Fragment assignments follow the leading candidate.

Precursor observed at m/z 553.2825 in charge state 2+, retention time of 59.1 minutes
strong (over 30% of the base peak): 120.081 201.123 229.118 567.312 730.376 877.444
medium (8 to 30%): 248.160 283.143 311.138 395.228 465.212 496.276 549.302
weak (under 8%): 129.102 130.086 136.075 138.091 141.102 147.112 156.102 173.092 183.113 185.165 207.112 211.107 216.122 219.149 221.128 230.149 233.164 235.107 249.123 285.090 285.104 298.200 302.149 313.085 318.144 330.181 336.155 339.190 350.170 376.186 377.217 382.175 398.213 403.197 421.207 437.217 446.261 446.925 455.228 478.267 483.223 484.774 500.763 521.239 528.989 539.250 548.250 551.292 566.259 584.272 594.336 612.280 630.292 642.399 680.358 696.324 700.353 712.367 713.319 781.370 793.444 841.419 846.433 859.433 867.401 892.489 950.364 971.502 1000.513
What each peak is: imm. F (120.081); y1-H2O (129.102); y1-NH3 (130.086); imm. Y (136.075); y1 (147.112); int. AT (173.092); a2 (201.123); int. YA-CO (207.112); b2-H2O (211.107); int. TF-CO (221.128); b2 (229.118); y2-H2O (230.149); int. YA (235.107); y2 (248.160); int. TF (249.123); int. FY-CO (283.143); int. FY (311.138); int. YAT-H2O (318.144); int. YAT (336.155); int. TFT (350.170); b3 (376.186); y3-H2O (377.217); int. FYA (382.175); y3 (395.228); int. ATFT (421.207); y4-H2O (478.267); int. FYAT (483.223); y4 (496.276); b4-H2O (521.239); b4 (539.250); y5-H2O (549.302); y5 (567.312); y6-H2O (712.367); y6 (730.376); y7-H2O (859.433); y7 (877.444)
Peptide matches:
  DLFYATFTK - near certain, 99%
Mods: none | Elemental formula: C54H76N10O15 | Theoretical neutral mass: 1104.5492 Da | Mass error: +1.2 ppm | Share of listed intensity explained: 84% | Cleavages seen: 7 of 8 | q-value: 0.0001 | Species: Staphylococcus aureus | Order taken from the database: D1-L2

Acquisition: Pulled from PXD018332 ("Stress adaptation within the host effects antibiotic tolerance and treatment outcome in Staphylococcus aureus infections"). Sample species: Staphylococcus aureus. Conditions of this sample: extract: insoluble protein fraction, trypsin digest. The enzyme used for digestion was trypsin. The mass spectrometer was Q Exactive.